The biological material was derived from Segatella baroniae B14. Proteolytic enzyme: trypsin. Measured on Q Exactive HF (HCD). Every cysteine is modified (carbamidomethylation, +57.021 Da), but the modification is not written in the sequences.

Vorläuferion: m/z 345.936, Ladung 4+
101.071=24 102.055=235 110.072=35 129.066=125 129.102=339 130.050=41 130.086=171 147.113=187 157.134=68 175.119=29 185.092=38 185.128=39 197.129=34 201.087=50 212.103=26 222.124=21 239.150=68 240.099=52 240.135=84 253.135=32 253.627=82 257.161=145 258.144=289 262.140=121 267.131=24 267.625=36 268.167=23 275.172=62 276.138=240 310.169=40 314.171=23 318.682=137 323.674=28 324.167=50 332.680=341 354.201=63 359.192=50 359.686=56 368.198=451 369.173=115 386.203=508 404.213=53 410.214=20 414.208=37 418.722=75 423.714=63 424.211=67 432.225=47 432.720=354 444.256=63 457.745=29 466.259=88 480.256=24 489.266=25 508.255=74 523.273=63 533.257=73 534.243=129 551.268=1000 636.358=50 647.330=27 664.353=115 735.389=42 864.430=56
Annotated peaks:
y(1)+: 147.113
y(2)+: 275.172
y(3)+: 404.213
y(5)++: 323.674
y(6)++: 359.192
b(3)+: 414.208
b(4)+: 551.268
b(4)++: 276.138
b(5)+: 664.353
b(5)++: 332.680
b(5)+++: 222.124
b(6)+: 735.389
b(6)++: 368.198
b(7)+: 864.430
b(7)++: 432.720
b(8)++: 489.266
y(1)-H2O+: 129.102
y(1)-NH3+: 130.086
y(2)-H2O+: 257.161
y(2)-NH3+: 258.144
y(3)-H2O+: 386.203
b(4)-H2O+: 533.257
b(4)-NH3+: 534.243
b(4)-H2O++: 267.131
b(4)-NH3++: 267.625
b(5)-NH3+: 647.330
b(5)-NH3++: 324.167
b(6)-NH3++: 359.686
b(7)-H2O++: 423.714
b(7)-NH3++: 424.211
b(8)-H2O++: 480.256
a(1)+: 101.071
a(4)+: 523.273
a(5)+: 636.358
internal-IA-CO: 157.134
internal-IA: 185.128
internal-AE: 201.087
internal-IAE: 314.171
Imm-E: 102.055
Imm-H: 110.072
Possible peptides: {"QREHIAELEQK": "99%"}
PTMs: none | Share of listed intensity explained: 79% | Cleavages seen: 8 of 10 | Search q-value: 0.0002 | Protein: Putative lipoprotein (PBR_1499, D8DTR5) | Position in protein: 102-112 | Protein's organism: Segatella baroniae | Measured neutral mass: 1379.715 Da